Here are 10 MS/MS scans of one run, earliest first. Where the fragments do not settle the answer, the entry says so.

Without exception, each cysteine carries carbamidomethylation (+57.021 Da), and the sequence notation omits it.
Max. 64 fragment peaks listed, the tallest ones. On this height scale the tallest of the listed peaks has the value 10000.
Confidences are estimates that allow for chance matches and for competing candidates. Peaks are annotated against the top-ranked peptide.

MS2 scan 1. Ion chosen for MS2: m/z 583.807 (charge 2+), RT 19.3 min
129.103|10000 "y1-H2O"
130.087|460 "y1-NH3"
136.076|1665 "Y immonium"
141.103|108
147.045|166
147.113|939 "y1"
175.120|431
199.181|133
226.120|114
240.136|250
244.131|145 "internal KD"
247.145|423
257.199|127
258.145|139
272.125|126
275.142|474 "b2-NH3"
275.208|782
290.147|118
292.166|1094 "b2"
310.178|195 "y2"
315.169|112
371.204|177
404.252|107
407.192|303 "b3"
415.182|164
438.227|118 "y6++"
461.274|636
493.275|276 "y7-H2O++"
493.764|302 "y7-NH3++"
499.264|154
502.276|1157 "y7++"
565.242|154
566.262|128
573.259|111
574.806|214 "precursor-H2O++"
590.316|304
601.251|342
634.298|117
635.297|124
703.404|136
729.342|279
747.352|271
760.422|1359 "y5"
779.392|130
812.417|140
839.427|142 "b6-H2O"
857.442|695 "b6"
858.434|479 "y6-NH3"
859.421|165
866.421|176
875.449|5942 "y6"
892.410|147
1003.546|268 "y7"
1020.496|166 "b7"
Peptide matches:
1. YKDRFFYK 0.75

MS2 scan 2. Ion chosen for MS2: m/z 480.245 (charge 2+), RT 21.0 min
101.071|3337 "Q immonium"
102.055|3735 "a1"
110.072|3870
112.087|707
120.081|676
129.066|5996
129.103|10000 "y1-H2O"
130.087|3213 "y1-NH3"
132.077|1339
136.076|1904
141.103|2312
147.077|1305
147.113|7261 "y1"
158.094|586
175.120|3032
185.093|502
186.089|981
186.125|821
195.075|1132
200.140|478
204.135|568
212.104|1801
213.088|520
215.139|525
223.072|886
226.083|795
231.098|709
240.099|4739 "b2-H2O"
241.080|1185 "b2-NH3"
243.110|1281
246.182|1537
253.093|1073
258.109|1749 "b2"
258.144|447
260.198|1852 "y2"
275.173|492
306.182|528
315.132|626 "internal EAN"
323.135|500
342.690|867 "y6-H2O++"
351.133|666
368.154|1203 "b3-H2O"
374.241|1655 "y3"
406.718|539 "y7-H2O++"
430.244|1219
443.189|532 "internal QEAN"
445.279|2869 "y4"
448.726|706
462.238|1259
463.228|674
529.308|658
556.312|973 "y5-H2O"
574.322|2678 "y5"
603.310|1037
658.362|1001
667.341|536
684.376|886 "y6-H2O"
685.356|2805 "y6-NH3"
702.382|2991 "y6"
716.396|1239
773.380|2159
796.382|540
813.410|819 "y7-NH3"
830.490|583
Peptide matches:
1. EQQEANIK 0.99
Residues whose order the peaks leave open: E1-Q2

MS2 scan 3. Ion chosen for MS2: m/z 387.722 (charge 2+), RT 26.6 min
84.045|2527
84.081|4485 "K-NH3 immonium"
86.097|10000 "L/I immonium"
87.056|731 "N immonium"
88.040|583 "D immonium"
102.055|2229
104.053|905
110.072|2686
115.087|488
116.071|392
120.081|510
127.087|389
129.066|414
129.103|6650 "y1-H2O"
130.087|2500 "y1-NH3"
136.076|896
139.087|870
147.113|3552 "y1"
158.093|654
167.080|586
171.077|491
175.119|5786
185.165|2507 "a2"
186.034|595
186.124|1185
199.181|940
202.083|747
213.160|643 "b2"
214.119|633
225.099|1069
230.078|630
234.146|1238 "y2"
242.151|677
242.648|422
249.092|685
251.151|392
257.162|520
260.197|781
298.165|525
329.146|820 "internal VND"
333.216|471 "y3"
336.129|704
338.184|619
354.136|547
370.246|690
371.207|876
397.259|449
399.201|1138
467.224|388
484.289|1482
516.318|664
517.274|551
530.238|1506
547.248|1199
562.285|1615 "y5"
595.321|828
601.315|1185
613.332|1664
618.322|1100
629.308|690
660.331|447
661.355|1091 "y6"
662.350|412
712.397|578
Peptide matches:
1. LVNDVSK 0.80
Likely also present: M(ox)TSNVESHLK (3+), giving 249.092 (b2), 260.197 (y2), 397.259 (y3), 484.289 (y4), 613.332 (y5), 712.397 (y6)

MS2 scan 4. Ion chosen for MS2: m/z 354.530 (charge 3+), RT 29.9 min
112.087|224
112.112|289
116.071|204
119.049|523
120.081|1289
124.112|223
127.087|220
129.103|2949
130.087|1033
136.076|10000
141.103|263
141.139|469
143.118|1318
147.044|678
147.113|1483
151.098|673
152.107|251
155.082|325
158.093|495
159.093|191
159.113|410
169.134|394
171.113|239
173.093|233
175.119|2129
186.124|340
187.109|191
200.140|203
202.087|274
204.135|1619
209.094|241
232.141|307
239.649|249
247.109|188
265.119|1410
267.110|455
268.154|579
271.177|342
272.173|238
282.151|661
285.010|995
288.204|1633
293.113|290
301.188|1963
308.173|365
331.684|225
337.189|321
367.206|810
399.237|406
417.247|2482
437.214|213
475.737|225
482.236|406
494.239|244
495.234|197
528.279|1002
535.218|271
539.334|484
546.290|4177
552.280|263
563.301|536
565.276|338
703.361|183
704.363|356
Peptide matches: unknown

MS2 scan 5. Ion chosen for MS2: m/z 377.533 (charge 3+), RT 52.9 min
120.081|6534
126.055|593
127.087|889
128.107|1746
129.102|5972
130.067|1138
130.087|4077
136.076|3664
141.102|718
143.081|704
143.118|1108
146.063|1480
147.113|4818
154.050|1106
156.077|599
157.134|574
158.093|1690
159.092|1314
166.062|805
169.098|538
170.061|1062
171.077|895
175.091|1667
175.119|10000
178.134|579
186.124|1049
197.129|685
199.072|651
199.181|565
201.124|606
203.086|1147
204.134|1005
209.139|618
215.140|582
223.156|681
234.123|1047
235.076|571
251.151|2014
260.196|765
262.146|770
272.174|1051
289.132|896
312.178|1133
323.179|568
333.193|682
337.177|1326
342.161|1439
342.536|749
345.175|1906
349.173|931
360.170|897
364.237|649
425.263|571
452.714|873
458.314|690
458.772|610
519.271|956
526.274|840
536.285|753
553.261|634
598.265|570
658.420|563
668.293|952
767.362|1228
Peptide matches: no reliable match

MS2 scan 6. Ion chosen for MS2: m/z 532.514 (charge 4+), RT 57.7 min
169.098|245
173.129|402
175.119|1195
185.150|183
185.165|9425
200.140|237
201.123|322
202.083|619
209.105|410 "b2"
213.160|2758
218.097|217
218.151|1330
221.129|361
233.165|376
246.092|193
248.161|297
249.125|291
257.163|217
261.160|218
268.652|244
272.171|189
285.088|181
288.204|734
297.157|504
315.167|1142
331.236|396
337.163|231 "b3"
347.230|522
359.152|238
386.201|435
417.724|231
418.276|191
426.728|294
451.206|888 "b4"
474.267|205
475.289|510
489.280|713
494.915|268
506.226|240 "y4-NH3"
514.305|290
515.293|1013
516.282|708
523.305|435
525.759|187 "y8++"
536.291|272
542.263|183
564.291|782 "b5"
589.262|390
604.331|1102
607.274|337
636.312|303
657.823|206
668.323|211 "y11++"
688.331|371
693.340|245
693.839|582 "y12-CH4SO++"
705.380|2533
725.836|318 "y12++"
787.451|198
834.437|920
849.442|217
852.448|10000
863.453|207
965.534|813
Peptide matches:
1. AHQNLLDGVEHFDKTQM(ox)K 0.80
Likely also present: VIFTEQTVK (2+), giving 213.160 (b2), 347.230 (y3), 475.289 (y4), 604.331 (y5), 705.380 (y6), 852.448 (y7), 965.534 (y8)

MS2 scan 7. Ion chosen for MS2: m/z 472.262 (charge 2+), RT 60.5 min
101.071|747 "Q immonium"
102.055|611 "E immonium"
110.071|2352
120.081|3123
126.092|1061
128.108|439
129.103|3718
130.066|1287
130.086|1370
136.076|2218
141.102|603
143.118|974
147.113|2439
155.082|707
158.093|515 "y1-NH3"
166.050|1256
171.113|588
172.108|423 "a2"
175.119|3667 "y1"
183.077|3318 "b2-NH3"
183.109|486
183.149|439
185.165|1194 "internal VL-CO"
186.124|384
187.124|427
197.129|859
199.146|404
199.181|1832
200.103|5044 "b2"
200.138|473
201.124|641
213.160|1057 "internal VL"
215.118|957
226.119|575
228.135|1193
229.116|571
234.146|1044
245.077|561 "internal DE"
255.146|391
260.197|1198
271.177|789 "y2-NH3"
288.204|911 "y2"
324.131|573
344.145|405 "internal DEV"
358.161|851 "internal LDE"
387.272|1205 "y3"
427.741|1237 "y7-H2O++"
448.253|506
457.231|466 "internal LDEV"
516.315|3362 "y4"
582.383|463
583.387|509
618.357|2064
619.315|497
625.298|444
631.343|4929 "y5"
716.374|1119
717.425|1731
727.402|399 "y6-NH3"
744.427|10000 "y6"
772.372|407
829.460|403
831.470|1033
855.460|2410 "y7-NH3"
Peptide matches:
1. AQLDEVLR 0.90
Residues whose order the peaks leave open: A1-Q2

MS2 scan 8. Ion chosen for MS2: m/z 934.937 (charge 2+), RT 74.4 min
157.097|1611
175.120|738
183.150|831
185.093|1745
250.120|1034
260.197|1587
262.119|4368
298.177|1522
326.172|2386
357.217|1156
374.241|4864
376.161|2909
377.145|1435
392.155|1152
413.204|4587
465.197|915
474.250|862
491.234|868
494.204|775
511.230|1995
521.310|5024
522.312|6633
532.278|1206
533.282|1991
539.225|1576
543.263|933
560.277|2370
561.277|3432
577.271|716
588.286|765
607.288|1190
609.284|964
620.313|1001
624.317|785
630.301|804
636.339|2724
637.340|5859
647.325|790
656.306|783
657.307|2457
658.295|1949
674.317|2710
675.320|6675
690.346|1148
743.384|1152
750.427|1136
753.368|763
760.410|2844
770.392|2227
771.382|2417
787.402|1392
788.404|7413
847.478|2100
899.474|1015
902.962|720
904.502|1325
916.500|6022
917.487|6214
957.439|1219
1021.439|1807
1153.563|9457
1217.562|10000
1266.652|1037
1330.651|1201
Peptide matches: unidentified

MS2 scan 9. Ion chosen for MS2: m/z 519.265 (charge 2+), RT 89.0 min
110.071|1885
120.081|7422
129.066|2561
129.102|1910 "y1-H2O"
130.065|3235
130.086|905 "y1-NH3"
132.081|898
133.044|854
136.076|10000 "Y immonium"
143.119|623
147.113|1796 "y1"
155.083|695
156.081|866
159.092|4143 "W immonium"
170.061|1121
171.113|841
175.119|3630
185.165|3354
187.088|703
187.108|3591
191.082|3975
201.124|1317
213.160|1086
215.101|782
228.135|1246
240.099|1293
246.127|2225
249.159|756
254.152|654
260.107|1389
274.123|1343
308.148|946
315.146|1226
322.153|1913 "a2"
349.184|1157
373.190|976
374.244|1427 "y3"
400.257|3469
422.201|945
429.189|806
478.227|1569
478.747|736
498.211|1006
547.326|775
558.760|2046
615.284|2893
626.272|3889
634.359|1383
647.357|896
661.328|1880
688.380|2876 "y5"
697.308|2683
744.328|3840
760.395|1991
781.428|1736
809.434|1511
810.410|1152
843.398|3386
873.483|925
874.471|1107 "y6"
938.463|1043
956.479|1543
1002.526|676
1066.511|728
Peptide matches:
1. YWWQNLK 0.65
Likely also present: DVYLGAGALAGAYCR (3+), giving 175.119 (y1), 215.101 (b2), 498.211 (y3), 626.272 (y5), 697.308 (y6), 1066.511 (y11)

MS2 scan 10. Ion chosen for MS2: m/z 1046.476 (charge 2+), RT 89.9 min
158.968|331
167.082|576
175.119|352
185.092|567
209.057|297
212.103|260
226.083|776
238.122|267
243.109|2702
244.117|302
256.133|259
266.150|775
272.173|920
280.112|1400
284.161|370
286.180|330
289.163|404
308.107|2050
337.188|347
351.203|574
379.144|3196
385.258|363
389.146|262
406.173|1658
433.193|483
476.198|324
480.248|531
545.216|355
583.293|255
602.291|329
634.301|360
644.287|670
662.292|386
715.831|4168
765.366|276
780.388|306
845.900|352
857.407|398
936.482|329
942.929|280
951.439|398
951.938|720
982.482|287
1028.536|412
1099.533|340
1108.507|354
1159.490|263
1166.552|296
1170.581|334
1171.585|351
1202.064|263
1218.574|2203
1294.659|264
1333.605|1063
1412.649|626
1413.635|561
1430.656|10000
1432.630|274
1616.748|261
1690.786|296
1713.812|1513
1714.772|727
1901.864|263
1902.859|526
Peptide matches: no confident match

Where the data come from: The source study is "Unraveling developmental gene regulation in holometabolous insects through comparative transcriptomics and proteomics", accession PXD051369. The sample material stems from Bombyx mori. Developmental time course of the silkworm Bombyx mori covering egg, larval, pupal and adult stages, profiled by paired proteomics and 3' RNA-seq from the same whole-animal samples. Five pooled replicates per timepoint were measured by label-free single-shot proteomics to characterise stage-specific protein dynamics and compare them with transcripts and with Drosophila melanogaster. The sample: material: whole animal; time: pupa, day 3 post-pupation; stage: pupa. Enzymatic digestion was performed using trypsin. Spectra were acquired by HCD fragmentation; the instrument was Orbitrap Exploris 480.